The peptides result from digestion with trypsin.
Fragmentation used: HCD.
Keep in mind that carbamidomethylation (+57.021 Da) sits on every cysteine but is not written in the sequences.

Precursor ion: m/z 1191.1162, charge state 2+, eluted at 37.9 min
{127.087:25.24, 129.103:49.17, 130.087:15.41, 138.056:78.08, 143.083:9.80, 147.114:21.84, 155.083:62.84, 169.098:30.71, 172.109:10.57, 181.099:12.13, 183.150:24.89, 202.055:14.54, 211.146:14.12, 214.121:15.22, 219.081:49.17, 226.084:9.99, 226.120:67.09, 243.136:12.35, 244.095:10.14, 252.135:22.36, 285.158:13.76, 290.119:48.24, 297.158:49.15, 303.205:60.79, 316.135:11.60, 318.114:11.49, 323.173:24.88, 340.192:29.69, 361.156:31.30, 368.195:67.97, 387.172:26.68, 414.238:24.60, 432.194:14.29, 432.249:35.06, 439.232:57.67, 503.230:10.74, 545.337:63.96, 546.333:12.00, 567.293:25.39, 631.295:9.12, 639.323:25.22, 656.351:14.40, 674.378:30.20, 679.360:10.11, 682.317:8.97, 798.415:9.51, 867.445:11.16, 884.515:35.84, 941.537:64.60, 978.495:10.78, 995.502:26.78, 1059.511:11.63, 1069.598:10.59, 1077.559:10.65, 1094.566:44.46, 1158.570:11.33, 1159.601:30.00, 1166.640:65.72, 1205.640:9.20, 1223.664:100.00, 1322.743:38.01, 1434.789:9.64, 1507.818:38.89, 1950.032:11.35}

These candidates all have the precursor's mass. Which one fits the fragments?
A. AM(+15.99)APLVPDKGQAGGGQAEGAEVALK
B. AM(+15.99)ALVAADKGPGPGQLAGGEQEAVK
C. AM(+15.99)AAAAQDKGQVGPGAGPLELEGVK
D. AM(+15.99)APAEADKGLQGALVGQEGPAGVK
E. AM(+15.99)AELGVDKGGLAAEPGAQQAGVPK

C
How many b and y ions does each candidate match? 4 for A, 3 for B, 20 for C, 5 for D and 4 for E.

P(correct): 99%
Ions assigned: 147.114 -> y1, 303.205 -> y3, 432.249 -> y4, 545.337 -> y5, 674.378 -> y6, 884.515 -> y8, 941.537 -> y9, 1069.598 -> y11, 1166.640 -> y12, 1223.664 -> y13, 1322.743 -> y14, 1507.818 -> y16, 1950.032 -> y20, 219.081 -> b2, 290.119 -> b3, 361.156 -> b4, 432.194 -> b5, 503.230 -> b6, 631.295 -> b7, 1158.570 -> b12, 129.103 -> y1-18, 130.087 -> y1-17, 414.238 -> y4-18, 155.083 -> b2-64, 226.120 -> b3-64, 297.158 -> b4-64, 368.195 -> b5-64, 439.232 -> b6-64, 567.293 -> b7-64, 682.317 -> b8-64, 995.502 -> b11-64, 1094.566 -> b12-64, 143.083 -> AA internal, 183.150 -> PL-28 internal, 211.146 -> PL internal, 214.121 -> AAA internal, 243.136 -> LE internal, 244.095 -> QD internal, 285.158 -> GQV internal, 340.192 -> PLE internal